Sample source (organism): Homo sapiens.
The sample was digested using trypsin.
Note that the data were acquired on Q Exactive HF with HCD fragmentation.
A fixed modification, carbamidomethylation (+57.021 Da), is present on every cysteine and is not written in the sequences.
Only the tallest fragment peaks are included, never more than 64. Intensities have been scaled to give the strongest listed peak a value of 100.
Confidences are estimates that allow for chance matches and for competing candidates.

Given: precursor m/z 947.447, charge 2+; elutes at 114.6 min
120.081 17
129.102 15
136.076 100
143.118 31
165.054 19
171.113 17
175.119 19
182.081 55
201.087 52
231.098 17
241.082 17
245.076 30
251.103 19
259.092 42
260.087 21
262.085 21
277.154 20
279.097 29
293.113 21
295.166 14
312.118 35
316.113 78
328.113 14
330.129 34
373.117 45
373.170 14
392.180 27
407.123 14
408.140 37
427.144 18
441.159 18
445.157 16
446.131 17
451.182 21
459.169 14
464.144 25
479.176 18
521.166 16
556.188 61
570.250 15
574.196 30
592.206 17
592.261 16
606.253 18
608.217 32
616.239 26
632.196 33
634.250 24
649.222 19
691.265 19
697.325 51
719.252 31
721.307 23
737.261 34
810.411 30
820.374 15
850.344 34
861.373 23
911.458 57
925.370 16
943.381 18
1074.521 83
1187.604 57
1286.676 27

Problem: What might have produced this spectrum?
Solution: AEDYEVLYTIGTGSYGR
Estimated confidence: confident
Not ruled out: nothing close

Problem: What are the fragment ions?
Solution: 175.119 y1, 697.325 y7, 810.411 y8, 911.458 y9, 1074.521 y10, 1187.604 y11, 1286.676 y12, 201.087 b2, 316.113 b3, 479.176 b4, 608.217 b5, 820.374 b7, 451.182 a4, 392.180 int(YEV), 408.140 int(EDY), 136.076 imm(Y)

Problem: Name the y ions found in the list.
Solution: y1, y7, y8, y9, y10, y11 and y12.

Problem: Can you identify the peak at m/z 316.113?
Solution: m/z: 316.113 | Ion: b3 | Description: the first 3 residues (AED), charge 1+

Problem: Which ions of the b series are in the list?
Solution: b2, b3, b4, b5 and b7.